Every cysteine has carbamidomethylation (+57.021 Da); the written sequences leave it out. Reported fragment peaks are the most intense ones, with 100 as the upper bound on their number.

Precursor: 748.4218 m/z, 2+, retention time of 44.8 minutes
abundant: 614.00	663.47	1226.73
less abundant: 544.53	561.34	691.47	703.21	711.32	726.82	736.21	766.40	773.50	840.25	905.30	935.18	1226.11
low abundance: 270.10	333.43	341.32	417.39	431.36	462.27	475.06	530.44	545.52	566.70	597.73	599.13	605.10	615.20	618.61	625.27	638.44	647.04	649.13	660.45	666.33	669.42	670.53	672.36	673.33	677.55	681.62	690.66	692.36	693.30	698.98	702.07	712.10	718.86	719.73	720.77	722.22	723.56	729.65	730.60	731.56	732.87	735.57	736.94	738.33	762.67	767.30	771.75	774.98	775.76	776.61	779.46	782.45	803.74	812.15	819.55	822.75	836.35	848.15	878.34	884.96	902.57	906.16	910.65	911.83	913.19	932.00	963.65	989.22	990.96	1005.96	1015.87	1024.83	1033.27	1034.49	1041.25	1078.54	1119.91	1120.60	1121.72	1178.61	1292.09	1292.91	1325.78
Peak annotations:
y11^2+: 614.00
y11: 1226.73
y12^2+: 663.47
y5: 561.34
y7: 773.50
b10: 1034.49
b8: 836.35
y4: 462.27
b3: 270.10
y12: 1325.78
y6: 660.45
Ranked matches: {"VAVPNELLVVEEGK": "99%"}
Modified residues: none | Monoisotopic mass: 1494.8294 Da | Mass error: -0.2 ppm | Explained intensity: 42% | Backbone bonds with an ion: 6 of 13 | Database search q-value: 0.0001

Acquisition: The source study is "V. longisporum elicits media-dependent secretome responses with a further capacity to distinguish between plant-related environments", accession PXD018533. The sample was sourced from Verticillium longisporum. The proteins had been digested by trypsin. MS2 spectra: CID, acquired on LTQ Orbitrap Velos. Fragment tolerance: 0.5 m/z.